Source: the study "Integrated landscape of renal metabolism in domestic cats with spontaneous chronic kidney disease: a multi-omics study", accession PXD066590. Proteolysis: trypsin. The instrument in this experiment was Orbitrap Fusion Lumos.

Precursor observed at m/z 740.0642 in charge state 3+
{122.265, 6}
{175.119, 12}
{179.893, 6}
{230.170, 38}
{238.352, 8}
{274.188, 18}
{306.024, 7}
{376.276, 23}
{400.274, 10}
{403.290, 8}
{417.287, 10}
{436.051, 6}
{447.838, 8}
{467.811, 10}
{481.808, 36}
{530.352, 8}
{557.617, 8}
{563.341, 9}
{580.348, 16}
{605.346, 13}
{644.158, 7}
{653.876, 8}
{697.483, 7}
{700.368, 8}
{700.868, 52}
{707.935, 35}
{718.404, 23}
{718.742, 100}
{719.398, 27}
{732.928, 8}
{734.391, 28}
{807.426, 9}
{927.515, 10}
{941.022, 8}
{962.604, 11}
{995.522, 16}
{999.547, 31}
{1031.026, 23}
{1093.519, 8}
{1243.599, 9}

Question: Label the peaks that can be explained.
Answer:
* 376.276 = y_1+
* 605.346 = y_3+
* 1093.519 = y_7+
* 417.287 = b_3++
* 962.604 = b_4+
* 481.808 = b_4++
* 563.341 = b_5++
* 700.868 = b_7++
* 807.426 = b_9++
* 734.391 = prec-NH3+++
* 230.170 = tag ion

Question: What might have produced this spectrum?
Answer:
- [TMT6plex]-K[TMT6plex]FVEYC[Carbamidomethyl]DVNNDK[TMT6plex] - 0.99